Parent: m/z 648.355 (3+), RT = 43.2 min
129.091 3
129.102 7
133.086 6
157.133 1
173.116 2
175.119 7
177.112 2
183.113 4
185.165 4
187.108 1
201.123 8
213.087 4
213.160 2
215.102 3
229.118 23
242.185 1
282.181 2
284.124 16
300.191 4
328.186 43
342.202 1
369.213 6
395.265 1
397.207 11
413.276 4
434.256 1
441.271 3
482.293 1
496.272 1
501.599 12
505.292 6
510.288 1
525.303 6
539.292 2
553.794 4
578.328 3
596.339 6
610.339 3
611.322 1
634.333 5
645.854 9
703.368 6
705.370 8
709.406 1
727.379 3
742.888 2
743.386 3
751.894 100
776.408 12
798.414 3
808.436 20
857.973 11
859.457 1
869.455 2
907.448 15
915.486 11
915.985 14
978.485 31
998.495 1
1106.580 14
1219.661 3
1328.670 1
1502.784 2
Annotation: y1 at 175.12 | y3 at 434.26 | y4 at 505.29 | y5 at 634.33 | y6 at 705.37 | y7 at 776.41 | y8 at 907.45 | y9 at 978.49 | y10 at 1106.58 | y10^2 at 553.79 | y11 at 1219.66 | y11^2 at 610.34 | y12^2 at 645.85 | y13^2 at 703.37 | y14 at 1502.78 | y14^2 at 751.89 | y15^2 at 808.44 | y15^3 at 539.29 | y16^2 at 857.97 | y17^2 at 915.49 | b2 at 229.12 | b3 at 328.19 | b4 at 441.27 | y14-H2O^2 at 742.89 | y14-NH3^2 at 743.39 | b10-NH3^2 at 510.29 | a2 at 201.12 | a3 at 300.19 | a4 at 413.28 | internal VL-CO at 185.17 | internal DV-CO at 187.11 | internal PD at 213.09 | internal VL at 213.16 | internal DV at 215.10 | internal LK at 242.19 | internal PDA at 284.12 | internal LPDA at 397.21 | internal PDALK at 525.30 | internal PDALKA at 596.34 | y17^2+i at 915.99
Possible peptides: {"LDVLPDALKAMAAEAMKR": 0.99}
Cleavages seen: 16 of 17
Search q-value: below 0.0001
Protein match: ATP-dependent Clp protease ATP-binding subunit ClpX (clpX, B2UQZ1)
Species: Akkermansia muciniphila

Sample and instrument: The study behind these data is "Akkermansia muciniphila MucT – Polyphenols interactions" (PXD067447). The sample material stems from Akkermansia muciniphila ATCC BAA-835. Conditions of this sample: strain: MucT (ATCC BAA-835); material: cells; medium: basal medium; treatment: vehicle control; time: 12 h. Cleavage enzyme: trypsin. Tandem mass spectra were obtained on Orbitrap Exploris 480 by means of HCD fragmentation.